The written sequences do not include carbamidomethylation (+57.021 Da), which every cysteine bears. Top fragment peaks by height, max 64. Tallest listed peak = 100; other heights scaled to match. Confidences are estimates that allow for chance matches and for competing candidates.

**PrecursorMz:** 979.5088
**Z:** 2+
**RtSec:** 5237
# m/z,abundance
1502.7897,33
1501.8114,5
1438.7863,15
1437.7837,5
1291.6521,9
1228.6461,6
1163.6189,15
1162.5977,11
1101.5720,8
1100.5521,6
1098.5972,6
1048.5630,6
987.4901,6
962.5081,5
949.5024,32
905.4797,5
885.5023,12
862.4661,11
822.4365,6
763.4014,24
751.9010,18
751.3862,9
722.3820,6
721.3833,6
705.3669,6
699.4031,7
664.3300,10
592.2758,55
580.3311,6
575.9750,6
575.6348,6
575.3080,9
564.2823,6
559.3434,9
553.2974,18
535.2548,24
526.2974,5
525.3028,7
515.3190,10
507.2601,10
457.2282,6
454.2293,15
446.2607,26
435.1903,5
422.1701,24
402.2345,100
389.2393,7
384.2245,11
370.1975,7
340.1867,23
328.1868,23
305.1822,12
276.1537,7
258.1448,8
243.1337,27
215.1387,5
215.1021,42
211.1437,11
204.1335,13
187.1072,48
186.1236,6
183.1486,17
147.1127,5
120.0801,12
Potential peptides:
* DVIEPLENVSVTM[Oxidation]IPTGK, almost certain, 99%
Molecular formula: C85H144N20O30S | Monoisotopic mass: 1957.0078 Da | Error: -2.4 ppm | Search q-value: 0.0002 | From protein: PsbP C-terminal domain-containing protein (KIW84_035609, A0A9D4Y203) | Protein positions: 121-138 | Order not shown by the fragments: D1-V2, P5-L6, E7-N8, T12-M13
Peak labels: {"y1": 147.1127, "int(PL-CO)": 183.1486, "y2-H2O": 186.1236, "a2": 187.1072, "y2": 204.1335, "int(PL)": 211.1437, "b2": 215.1021, "int(IE-CO)": 215.1387, "int(IE)": 243.1337, "y3": 305.1822, "b3": 328.1868, "int(IEP)": 340.1867, "y4-H2O": 384.2245, "y4": 402.2345, "int(SVTM[Oxidation])": 435.1903, "int(PLEN)": 454.2293, "b4": 457.2282, "y5": 515.3190, "int(PLENV)": 553.2974, "y7-CH4SO": 699.4031, "y7": 763.4014, "y8": 862.4661, "y9-CH4SO": 885.5023, "y9": 949.5024, "y10": 1048.5630, "y12": 1291.6521, "y14-CH4SO": 1437.7837}

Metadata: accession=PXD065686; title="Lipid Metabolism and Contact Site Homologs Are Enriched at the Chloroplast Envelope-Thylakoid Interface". This sample is of Lathyrus oleraceus origin. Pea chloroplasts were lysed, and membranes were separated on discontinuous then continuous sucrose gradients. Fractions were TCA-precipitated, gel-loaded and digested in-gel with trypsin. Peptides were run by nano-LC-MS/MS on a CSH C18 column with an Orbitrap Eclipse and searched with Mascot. Conditions of this sample: material: chloroplast membrane fraction; extract: sucrose gradient membrane fraction, in-gel tryptic digest. Digestion: trypsin. The experiment used Orbitrap Eclipse as its mass spectrometer.